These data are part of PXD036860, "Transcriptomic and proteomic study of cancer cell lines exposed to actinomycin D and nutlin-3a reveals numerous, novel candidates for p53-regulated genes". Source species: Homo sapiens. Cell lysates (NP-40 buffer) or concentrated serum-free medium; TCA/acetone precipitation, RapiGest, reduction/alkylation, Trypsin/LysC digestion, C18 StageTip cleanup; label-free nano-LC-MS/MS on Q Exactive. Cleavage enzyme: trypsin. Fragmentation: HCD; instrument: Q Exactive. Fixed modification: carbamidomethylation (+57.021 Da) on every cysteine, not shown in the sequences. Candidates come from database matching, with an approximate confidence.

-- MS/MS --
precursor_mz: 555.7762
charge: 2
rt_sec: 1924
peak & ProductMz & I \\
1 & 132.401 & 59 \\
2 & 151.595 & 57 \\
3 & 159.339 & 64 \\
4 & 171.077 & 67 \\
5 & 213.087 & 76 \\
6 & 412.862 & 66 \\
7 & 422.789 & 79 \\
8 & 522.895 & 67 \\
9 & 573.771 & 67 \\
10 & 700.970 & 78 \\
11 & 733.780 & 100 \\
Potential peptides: {"DPTTEYTKR": 0.60, "other": 0.40}
Observed mass: 1109.538 Da
Peak identities:
b2+	213.087